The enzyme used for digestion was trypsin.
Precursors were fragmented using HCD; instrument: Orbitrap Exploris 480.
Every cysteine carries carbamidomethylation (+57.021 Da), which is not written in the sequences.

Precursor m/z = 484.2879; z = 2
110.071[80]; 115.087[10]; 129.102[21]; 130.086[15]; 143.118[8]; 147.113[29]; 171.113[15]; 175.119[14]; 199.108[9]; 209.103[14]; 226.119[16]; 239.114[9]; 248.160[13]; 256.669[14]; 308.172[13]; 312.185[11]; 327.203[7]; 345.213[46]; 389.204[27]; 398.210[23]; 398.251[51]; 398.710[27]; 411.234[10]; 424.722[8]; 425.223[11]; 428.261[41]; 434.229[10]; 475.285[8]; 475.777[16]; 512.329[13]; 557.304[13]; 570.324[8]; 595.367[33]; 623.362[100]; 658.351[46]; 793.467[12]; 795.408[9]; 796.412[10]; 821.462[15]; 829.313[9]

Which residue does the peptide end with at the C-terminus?
Lysine [K].

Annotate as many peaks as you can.
147.113: y1 +K, 248.160: y2 +T, 345.213: y3 +P, 570.324: y5 +PQ, 398.251: b3 +RLQ, 623.362: b5 +PQ, 312.185: b5(2+), 821.462: b7 +PT, 411.234: b7(2+), 129.102: y1-H2O, 130.086: y1-NH3, 327.203: y3-H2O, 595.367: a5, 793.467: a7, 475.285: prec-H2O(2+), 475.777: prec-NH3(2+), 171.113: int PT-CO, 199.108: int PT, 226.119: int QP

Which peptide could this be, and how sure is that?
RLQPQPTK
Probability: 95%